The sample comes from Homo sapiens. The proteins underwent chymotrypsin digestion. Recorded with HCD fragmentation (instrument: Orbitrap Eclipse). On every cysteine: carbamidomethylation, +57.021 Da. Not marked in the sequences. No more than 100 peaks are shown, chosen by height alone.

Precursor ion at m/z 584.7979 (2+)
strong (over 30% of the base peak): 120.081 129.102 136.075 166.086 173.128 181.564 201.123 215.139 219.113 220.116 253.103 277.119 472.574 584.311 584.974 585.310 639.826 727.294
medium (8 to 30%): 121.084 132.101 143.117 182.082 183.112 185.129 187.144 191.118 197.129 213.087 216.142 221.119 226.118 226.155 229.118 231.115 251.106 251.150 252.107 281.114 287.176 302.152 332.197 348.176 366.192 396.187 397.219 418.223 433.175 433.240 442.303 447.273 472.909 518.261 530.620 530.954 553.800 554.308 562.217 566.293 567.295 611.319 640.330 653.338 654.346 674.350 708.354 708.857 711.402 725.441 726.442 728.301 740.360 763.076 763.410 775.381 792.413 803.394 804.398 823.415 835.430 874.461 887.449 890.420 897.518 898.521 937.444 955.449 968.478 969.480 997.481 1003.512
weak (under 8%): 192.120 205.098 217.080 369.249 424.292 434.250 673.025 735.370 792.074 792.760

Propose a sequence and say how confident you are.
TVKLPDGYEF [99%]

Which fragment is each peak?
| m/z | ion |
|---|---|
| 166.086 | y1+ |
| 727.294 | y6+ |
| 968.478 | y8+ |
| 201.123 | b2+ |
| 442.303 | b4+ |
| 711.402 | b7+ |
| 874.461 | b8+ |
| 1003.512 | b9+ |
| 277.119 | y2-H2O+ |
| 183.112 | b2-H2O+ |
| 424.292 | b4-H2O+ |
| 173.128 | a2+ |
| 433.175 | int(PDGY) |
| 562.217 | int(PDGYE) |
| 120.081 | immonium F |
| 136.075 | immonium Y |
| 121.084 | immonium F isotope |
| 728.301 | y6+ isotope |
| 969.480 | y8+ isotope |